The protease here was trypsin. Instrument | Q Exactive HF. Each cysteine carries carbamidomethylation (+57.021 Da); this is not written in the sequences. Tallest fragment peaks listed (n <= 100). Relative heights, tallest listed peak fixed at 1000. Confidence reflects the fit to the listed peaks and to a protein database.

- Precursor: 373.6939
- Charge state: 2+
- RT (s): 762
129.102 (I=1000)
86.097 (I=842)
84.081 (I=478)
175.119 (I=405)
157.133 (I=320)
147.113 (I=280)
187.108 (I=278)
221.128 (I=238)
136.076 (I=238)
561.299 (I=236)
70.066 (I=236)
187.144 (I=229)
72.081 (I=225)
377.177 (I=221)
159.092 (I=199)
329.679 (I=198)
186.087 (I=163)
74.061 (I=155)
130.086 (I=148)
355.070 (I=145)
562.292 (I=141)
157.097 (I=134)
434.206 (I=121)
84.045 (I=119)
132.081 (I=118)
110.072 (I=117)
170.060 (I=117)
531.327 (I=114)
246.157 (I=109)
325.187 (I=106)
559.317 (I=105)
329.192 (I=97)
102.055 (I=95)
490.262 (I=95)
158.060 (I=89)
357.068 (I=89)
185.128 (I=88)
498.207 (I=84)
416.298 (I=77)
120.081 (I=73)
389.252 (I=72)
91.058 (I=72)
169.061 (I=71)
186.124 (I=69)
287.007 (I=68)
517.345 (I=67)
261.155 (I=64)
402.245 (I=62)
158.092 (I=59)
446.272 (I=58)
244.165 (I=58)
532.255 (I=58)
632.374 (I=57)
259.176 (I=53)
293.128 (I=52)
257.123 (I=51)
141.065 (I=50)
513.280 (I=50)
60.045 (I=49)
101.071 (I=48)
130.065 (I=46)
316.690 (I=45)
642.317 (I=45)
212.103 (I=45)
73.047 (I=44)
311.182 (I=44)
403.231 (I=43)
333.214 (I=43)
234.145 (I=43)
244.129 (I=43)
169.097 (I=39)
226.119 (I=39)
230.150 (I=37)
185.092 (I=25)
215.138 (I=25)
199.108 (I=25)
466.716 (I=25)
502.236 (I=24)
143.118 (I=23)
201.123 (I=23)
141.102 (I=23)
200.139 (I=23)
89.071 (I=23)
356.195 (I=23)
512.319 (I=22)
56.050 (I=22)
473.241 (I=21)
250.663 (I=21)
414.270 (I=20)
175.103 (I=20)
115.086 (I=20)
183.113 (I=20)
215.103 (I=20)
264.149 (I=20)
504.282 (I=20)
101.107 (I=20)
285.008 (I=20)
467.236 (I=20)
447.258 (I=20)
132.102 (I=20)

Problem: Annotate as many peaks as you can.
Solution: 60.045 imm S | 86.097 imm L/I | 158.092 a2+ | 169.061 b2-NH3+ | 175.119 y1+ | 186.087 b2+ | 257.123 b3+ | 377.177 y3+ | 490.262 y4+ | 561.299 y5+

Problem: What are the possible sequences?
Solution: {"ANALSDR": 0.95}

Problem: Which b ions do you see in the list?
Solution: b2 and b3.

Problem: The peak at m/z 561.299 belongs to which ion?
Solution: At m/z 561.299 the ion is y5+, which denotes the last 5 residues (ALSDR), charge 1+.